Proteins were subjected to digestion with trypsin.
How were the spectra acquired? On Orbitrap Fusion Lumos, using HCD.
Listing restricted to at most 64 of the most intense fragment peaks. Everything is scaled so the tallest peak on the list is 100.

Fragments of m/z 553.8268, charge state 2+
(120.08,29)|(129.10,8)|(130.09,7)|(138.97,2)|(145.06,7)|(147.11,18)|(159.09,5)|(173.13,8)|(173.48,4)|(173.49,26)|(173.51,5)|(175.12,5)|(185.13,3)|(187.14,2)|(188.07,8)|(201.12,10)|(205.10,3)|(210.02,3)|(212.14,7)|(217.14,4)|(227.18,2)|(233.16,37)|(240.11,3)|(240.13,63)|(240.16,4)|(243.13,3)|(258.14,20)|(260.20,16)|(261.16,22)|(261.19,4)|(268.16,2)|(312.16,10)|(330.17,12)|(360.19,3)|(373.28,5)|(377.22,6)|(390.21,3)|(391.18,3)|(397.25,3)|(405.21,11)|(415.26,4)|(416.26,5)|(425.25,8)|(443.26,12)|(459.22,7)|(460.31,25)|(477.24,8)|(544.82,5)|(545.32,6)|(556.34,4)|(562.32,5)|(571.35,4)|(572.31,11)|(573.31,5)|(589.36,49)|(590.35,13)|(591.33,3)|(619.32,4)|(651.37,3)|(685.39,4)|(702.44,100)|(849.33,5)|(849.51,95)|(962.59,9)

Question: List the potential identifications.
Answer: {"GSLFIESLIK": "firm, 99%"}

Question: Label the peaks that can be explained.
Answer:
y6: 702.44
y7: 849.51
b3-H2O: 240.13
y5: 589.36
LF-CO internal: 233.16
imm(F): 120.08
y4: 460.31
LF internal: 261.16
b3: 258.14
y1: 147.11
y2: 260.20
IES internal: 330.17
b4: 405.21
SL internal: 201.12
IES-H2O internal: 312.16
y8: 962.59
SL-CO internal: 173.13
FIES internal: 477.24
y1-H2O: 129.10
b2: 145.06
y1-NH3: 130.09
a4: 377.22
precursor-H2O^2+ M+1: 545.32
y3: 373.28
precursor-H2O^2+: 544.82
y5-H2O: 571.35
FIE internal: 390.21
IE internal: 243.13
LI internal: 227.18

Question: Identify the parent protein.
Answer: Caspase-1 (Casp1, P29452), residues 344 to 353.

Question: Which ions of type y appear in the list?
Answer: y1, y2, y3, y4, y5, y6, y7 and y8.